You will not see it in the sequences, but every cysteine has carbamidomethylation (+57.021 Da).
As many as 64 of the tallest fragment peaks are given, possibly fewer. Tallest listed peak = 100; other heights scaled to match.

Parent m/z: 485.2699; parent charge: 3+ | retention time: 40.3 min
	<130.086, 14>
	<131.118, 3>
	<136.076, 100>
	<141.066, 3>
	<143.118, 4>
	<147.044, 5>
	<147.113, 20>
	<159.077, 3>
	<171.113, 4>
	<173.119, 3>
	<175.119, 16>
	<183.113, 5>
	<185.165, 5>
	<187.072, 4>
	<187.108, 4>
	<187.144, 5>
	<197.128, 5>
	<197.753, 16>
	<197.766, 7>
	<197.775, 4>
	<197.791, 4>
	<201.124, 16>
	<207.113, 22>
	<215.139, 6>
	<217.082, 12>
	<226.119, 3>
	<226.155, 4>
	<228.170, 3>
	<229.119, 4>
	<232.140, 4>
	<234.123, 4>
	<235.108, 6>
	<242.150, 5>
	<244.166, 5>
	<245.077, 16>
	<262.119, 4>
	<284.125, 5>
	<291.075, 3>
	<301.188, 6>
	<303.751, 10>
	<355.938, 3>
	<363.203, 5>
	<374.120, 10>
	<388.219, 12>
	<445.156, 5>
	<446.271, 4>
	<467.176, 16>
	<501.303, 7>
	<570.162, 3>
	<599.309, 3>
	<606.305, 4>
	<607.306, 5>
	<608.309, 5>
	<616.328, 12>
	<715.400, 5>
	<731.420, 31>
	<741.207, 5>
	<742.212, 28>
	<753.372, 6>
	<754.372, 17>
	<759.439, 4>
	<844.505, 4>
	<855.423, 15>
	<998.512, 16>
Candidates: {"LDVKGPEVDISGPK": "99%"}
Mods: none; Chemical formula: C64H108N16O22; Theoretical neutral mass: 1452.7824 Da; Precursor error: +3.8 ppm; Cleavages seen: 9 of 13; Protein: AHNAK nucleoprotein (AHNAK, A0A3Q2HJF2); Position in protein: 3316-3329; Species: Equus caballus; Order not fixed by the main ion series: L1-D2, V3-K4, G5-E7
Peaks accounted for: 147.113 y1; 244.166 y2; 301.188 y3; 388.219 y4; 501.303 y5; 616.328 y6; 715.400 y7; 998.512 y10; 229.119 b2; 130.086 y1-17; 226.155 y2-18; 242.150 y5-18^2; 599.309 y6-17; 201.124 a2; 284.125 GPE internal

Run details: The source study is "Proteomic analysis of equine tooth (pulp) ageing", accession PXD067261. The sample comes from Equus caballus. The sample: material: dental pulp of cheek tooth; extract: guanidine hydrochloride extract. The peptides come from proteins digested with trypsin. Analysis was carried out on Q Exactive HF.